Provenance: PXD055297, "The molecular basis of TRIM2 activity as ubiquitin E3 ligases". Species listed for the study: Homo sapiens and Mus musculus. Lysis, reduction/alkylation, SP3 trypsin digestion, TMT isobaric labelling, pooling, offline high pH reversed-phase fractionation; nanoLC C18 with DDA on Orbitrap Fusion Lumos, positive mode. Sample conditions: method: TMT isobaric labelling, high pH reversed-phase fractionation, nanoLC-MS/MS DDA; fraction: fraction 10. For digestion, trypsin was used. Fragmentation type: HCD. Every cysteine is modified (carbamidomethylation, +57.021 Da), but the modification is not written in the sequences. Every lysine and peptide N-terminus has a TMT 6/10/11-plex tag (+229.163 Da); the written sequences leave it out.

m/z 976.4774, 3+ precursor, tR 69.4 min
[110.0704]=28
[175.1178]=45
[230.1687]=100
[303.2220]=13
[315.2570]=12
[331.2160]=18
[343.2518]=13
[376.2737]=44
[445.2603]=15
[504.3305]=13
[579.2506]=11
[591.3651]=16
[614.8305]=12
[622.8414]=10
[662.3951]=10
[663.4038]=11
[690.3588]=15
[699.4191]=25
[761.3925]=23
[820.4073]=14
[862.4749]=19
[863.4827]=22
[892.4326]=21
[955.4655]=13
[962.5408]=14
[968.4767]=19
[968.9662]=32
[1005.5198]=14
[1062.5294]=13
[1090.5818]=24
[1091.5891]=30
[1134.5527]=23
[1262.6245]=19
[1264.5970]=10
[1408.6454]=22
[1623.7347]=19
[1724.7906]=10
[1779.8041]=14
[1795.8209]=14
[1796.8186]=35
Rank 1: ILQDYVEHQVDDEM(+15.99)M(+15.99)SAASQK, probability 90%
PTMs: oxidation on M14 and oxidation on M15 | Theoretical neutral mass: 2926.4094 Da | Mass error: +0.3 ppm | Bond coverage: 8 of 20 | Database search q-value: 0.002 | From protein: Asparagine synthetase [glutamine-hydrolyzing] (Asns, Q61024) | Residues: 484-504 | Protein's organism: Mus musculus
Matched peaks: 376.2737 = y1; 504.3305 = y2; 591.3651 = y3; 662.3951 = y4; 343.2518 = b1; 699.4191 = b4; 862.4749 = b5; 1090.5818 = b7; 1795.8209 = b13-H2O; 1796.8186 = b13-NH3; 315.2570 = a1; 110.0704 = immonium H; 230.1687 = cleaved tag; 1091.5891 = b7 iso1